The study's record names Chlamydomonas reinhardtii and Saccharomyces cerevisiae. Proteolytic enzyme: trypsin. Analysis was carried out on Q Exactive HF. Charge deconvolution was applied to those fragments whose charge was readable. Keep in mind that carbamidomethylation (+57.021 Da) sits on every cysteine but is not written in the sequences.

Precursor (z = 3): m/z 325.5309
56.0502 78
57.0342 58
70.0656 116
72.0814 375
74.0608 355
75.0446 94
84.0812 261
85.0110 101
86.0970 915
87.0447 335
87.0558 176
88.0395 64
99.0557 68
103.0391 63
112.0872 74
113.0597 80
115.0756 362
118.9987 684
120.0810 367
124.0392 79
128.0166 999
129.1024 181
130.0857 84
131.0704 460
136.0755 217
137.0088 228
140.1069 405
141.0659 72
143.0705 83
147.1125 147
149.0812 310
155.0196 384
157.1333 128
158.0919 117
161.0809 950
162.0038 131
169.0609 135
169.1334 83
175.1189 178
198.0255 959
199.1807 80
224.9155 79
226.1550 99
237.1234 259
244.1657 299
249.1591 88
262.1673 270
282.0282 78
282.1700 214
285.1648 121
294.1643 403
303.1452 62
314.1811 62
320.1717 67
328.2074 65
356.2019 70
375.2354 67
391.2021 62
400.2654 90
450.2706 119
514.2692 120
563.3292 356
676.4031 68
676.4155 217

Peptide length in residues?
A total of 8 residues.

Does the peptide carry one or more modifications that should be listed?
No, there is none to report.

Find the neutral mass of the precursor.
973.571 Da = 3 × (m/z − 1.00728).

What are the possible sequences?
  NAILYRPK	99%

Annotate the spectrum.
70.07  imm P
74.06  y1++
84.08  imm K-NH3
86.10  imm L/I
87.06  a1+
112.09  imm R-NH3
129.10  y1-H2O+
130.09  y1-NH3+
136.08  imm Y
147.11  y1+
158.09  a2+
169.06  b2-NH3+
226.16  y2-H2O+
244.17  y2+
282.17  y4++
400.27  y3+
563.33  y4+
676.42  y5+

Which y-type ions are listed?
y1, y2, y3, y4 and y5.

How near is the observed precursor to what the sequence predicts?
Computed m/z 325.5309, giving 0.0 ppm error.